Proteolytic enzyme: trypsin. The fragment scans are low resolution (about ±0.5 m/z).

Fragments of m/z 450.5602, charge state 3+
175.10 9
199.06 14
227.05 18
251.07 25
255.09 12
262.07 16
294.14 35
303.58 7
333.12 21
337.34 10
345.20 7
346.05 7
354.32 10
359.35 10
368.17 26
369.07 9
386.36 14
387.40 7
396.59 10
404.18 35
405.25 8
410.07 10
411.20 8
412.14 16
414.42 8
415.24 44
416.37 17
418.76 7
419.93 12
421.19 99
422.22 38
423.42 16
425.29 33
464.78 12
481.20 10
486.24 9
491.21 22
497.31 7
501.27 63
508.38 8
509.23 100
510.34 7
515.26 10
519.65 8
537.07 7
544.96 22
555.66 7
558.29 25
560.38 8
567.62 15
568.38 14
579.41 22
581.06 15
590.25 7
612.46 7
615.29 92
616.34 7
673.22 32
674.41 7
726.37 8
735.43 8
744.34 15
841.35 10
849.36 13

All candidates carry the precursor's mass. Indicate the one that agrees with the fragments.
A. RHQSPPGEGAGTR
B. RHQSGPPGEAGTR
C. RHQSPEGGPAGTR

Answer: C (RHQSPEGGPAGTR).

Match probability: 0.99
Peak identities: 175.10 is y1 | 251.07 is y5^2+ | 255.09 is b4^2+ | 294.14 is b2 | 303.58 is b5^2+ | 333.12 is y3 | 368.17 is b6^2+ | 396.59 is b7^2+ | 404.18 is y4 | 405.25 is y4 M+1 | 421.19 is y9^2+ | 425.29 is b8^2+ | 464.78 is y10^2+ or b9-H2O^2+ | 481.20 is a4 | 491.21 is b4-H2O | 501.27 is y5 | 509.23 is b4 or b10^2+ | 558.29 is y6 | 579.41 is b12-H2O^2+ | 615.29 is y7 | 616.34 is y7 M+1 | 726.37 is y8-H2O | 735.43 is b6 | 744.34 is y8 | 841.35 is y9 | 849.36 is b8